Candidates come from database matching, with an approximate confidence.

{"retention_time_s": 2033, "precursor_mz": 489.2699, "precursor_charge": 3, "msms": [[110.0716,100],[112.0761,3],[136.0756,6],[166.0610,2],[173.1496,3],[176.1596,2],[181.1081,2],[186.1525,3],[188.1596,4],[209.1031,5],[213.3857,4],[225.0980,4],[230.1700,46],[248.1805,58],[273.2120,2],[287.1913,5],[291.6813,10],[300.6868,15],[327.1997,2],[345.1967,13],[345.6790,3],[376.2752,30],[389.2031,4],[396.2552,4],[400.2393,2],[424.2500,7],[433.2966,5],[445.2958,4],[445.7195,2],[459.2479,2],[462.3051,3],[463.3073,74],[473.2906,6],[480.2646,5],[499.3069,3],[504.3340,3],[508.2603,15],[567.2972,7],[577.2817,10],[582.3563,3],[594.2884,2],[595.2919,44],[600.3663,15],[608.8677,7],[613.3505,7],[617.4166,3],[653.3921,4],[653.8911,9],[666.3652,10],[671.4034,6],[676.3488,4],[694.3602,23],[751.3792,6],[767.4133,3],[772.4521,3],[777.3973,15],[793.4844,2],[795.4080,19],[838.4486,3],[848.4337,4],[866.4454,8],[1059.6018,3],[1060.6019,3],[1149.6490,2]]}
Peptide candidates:
* (+229.16)-DYSVTAHSK(+229.16) (0.99)
Calculated monoisotopic mass: 1464.7978 Da
Matched intensity: 74%
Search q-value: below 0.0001
Measured neutral mass: 1464.788 Da
Order taken from the database: none
What each peak is: 110.0716 = imm H | 463.3073 = y2 | 230.1700 = cleaved tag | 595.2919 = b3 | 376.2752 = y1 | 694.3602 = b4 | 795.4080 = b5 | 300.6868 = y3^2+ | 600.3663 = y3 | 777.3973 = b5-H2O | 508.2603 = b2 | 345.1967 = b1 | 291.6813 = y3-H2O^2+ | 666.3652 = a4 | 577.2817 = b3-H2O | 866.4454 = b6 | 567.2972 = a3 | 136.0756 = imm Y | 671.4034 = y4 | 209.1031 = internal AH | 480.2646 = a2 | 445.2958 = y2-H2O | 653.3921 = y4-H2O | 225.0980 = internal HS | 676.3488 = b4-H2O | 848.4337 = b6-H2O | 772.4521 = y5 | 582.3563 = y3-H2O | 838.4486 = a6 | 767.4133 = a5 | 181.1081 = internal AH-CO | 327.1997 = y4-H2O^2+

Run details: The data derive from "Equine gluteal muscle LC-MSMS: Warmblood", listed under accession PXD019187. Biological source: Equus caballus. The sample: strain: Warmblood; material: gluteus medius muscle; mixed groups: myofibrillar myopathy and control horses in one TMT10 set; extract: RIPA buffer protein extract, tryptic peptides. The protease used was trypsin. Tandem mass spectra were obtained on Q Exactive HF.